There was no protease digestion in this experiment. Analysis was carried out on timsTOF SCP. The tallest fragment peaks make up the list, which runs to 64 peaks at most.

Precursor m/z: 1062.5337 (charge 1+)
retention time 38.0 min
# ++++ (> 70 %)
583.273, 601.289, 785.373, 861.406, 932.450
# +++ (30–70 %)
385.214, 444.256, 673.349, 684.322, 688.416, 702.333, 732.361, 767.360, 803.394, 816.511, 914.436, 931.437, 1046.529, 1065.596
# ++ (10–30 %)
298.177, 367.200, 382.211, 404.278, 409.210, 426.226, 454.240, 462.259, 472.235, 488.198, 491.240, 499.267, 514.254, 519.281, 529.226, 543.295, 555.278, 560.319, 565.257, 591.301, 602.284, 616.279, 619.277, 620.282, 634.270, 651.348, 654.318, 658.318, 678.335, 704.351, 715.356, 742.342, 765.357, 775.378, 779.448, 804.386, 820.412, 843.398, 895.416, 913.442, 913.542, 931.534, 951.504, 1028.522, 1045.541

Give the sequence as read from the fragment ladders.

The precursor at m/z 1062.5337, charge 1+, has a neutral mass of 1061.526 Da.

y series from the C-terminal end, starting value H2O + H+ (19.018):
y 462.259: +443.241 = unidentified residues
y 591.301: +129.042 = E
y 678.335: +87.034 = S
y 765.357: +87.022 = S
Interval from the last y ion to the full peptide (MH+): 297.18 = unidentified residues

The b series goes from the N-terminus, and its starting value is a proton (1.007):
b 298.177: +297.170 = unidentified residues
b 385.214: +87.037 = S
b 472.235: +87.021 = S
b 601.289: +129.054 = E
b 702.333: +101.044 = T
b 803.394: +101.061 = T
b 931.437: +128.043 = Q
Spacing between the final b ion and MH+ minus water: 113.09 = L/I

Result: {297.170}SSETTQL, incomplete where a mass is shown. Each L may be isoleucine.

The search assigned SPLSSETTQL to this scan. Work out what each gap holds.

The gap of 297.170 is SPL, calculated 297.169.
Its calculated mass is 1061.524 Da, and the precursor gives 1061.526.

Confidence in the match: high
Assignments:
462.26 → y_4
591.30 → y_5
678.34 → y_6
765.36 → y_7
298.18 → b_3
385.21 → b_4
472.24 → b_5
601.29 → b_6
702.33 → b_7
803.39 → b_8
931.44 → b_9
861.41 → y_8-NH3
454.24 → b_5-H2O
583.27 → b_6-H2O
684.32 → b_7-H2O
785.37 → b_8-H2O
913.44 → b_9-H2O
914.44 → b_9-NH3
775.38 → a_8
514.25 → internal PLSSE
602.28 → b_6 13C
804.39 → b_8 13C